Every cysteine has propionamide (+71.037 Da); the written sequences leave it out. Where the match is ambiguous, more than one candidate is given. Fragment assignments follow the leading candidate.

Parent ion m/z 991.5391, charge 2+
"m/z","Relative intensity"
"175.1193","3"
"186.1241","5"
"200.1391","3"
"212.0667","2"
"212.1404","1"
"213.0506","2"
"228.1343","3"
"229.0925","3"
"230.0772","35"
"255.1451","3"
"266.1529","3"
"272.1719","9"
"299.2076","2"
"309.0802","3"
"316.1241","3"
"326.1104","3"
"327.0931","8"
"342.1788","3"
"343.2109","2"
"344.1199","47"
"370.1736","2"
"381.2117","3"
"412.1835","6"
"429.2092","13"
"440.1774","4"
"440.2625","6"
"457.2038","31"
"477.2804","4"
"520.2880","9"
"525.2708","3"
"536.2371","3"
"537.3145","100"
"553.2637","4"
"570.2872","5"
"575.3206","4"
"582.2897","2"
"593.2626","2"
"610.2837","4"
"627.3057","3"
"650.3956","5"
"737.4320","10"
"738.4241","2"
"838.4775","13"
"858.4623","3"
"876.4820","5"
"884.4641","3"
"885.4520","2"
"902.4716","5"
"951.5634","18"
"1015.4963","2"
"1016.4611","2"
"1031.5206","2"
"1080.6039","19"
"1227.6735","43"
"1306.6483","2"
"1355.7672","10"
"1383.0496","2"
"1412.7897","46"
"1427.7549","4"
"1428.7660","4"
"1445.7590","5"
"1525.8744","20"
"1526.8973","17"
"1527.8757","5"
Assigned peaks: y1 +R = 175.1193, y2 +P = 272.1719, y3 +A = 343.2109, y4 +P = 440.2625, y5 +P = 537.3145, y6 +I = 650.3956, y7 +S = 737.4320, y8 +T = 838.4775, y9 +L = 951.5634, y10 +E = 1080.6039, y11 +F = 1227.6735, y12 +K = 1355.7672, y13 +G = 1412.7897, y14 +L = 1525.8744, b2 +DN = 230.0772, b3 +N = 344.1199, b4 +L = 457.2038, b5 +L = 570.2872, b6 +G = 627.3057, b8 +KF = 902.4716, b9 +E = 1031.5206, b13 = 1445.7590, y2-17 = 255.1451, y5-17 = 520.2880, b2-18 = 212.0667, b2-17 = 213.0506, b3-18 = 326.1104, b3-17 = 327.0931, b4-17 = 440.1774, b5-17 = 553.2637, b6-17 = 610.2837, b8-18 = 884.4641, b8-17 = 885.4520, b13-18 = 1427.7549, a3 = 316.1241, a4 = 429.2092, internal GK = 186.1241, internal NL-28 = 200.1391, internal NL = 228.1343, internal NN = 229.0925, internal LGK = 299.2076, internal NNL = 342.1788, b13-18 iso1 = 1428.7660
Peptide candidates: {"DNNLLGKFELTSIPPAPR": "confident, 99%"}
Elemental formula: C89H144N24O27
Calculated mass: 1981.0633 Da
Matched intensity: 87%
Backbone bonds with an ion: 16 of 17
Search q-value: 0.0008
Measured neutral mass: 1981.064 Da
Order taken from the database: D1-N2

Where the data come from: Organism: Acyrthosiphon pisum. The sample: strain: LL01; material: hemolymph; extract: hemolymph supernatant, 2D gel spot, trypsin digest; fraction: 2D gel spot 7. Peptides were produced with trypsin as the protease. Acquisition was done on Q Exactive.